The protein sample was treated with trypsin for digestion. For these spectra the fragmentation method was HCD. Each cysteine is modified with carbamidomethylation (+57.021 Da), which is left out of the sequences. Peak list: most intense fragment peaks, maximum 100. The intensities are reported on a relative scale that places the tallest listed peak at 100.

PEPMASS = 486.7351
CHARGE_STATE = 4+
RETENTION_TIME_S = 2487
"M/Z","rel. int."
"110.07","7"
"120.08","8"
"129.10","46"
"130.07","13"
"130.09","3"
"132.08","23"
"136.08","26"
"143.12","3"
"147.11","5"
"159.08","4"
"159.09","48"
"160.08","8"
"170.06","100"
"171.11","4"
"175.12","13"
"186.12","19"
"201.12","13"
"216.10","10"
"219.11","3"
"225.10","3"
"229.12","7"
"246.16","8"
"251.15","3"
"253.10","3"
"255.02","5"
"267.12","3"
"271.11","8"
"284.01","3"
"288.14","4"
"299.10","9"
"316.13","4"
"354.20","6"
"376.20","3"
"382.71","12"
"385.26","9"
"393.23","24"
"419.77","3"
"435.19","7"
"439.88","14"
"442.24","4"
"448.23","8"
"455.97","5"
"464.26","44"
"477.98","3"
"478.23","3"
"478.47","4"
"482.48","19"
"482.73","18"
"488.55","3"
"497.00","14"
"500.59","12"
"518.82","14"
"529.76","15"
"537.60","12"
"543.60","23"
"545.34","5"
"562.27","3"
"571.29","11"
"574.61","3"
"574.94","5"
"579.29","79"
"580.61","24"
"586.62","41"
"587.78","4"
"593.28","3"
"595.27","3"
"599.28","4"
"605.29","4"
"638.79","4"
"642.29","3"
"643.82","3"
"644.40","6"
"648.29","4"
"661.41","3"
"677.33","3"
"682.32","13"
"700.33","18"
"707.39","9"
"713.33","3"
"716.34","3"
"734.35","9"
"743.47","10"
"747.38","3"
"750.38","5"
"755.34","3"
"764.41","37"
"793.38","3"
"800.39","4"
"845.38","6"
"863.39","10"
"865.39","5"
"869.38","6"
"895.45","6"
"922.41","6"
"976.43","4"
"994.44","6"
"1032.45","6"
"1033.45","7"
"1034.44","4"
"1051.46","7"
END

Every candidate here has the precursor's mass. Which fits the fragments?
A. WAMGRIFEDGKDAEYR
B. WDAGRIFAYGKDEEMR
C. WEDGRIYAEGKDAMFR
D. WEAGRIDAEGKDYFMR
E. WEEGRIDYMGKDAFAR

E

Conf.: 0.99
Labelled peaks: 579.29 y5, 159.09 W immonium, 464.26 y4, 586.62 y15^3+, 764.41 y7, 136.08 Y immonium, 393.23 y3, 543.60 y14^3+, 186.12 GK internal, 482.48 parent-17^4+, 482.73 parent-17^4+ M+1, 529.76 y9^2+, 175.12 y1, 500.59 y13^3+, 382.71 y7^2+, 707.39 y6, 246.16 y2, 120.08 F immonium, 448.23 y8^2+, 435.19 b7-17^2+, 1033.45 b8-17 M+1, 1032.45 b8-17, 869.38 b7-17, 354.20 y6^2+, 895.45 y8, 750.38 y13^2+, 442.24 GRID internal, 288.14 a2, 316.13 b2, 376.20 y3-17, 219.11 AF internal, 643.82 y11^2+, 562.27 y5-17, 747.38 y7-17